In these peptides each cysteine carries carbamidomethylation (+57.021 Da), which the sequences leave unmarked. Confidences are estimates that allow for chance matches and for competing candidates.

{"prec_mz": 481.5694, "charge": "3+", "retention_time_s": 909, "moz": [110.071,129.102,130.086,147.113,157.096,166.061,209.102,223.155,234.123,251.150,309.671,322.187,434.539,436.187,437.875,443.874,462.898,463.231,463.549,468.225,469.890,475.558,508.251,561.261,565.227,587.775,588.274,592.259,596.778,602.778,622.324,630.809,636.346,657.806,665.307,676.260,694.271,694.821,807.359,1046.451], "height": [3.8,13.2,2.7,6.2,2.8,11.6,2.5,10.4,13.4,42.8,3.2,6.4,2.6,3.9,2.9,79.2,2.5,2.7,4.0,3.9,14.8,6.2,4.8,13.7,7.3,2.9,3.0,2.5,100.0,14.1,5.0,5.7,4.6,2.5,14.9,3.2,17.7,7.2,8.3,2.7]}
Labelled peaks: 147.113 (y1 +K) | 436.187 (y3 +CE) | 565.227 (y4 +E) | 694.271 (y5 +E) | 807.359 (y6 +L) | 468.225 (y7(2+) +K) | 561.261 (y9(2+) +GE) | 596.778 (y10(2+) +A) | 665.307 (y11(2+) +H) | 443.874 (y11(3+)) | 251.150 (b2 +LH) | 322.187 (b3 +A) | 508.251 (b5 +GE) | 636.346 (b6 +K) | 129.102 (y1-H2O) | 130.086 (y1-NH3) | 676.260 (y5-H2O) | 587.775 (y10-H2O(2+)) | 309.671 (b6-H2O(2+)) | 223.155 (a2) | 209.102 (internal HA) | 110.071 (immonium H) | 588.274 (y10-H2O(2+) iso1)
Sequences that fit:
1) LHAGEKLEECEK: 99%
Molecular formula: C60H99N17O22S
Theoretical neutral mass: 1441.6871 Da
Error: -0.5 ppm
Intensity explained: 78%
Observed mass: 1441.686 Da
Residues the ladder does not order: G4-E5, C10-E11

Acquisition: Ion dissociation was performed by HCD. The sample consists of synthetic peptides.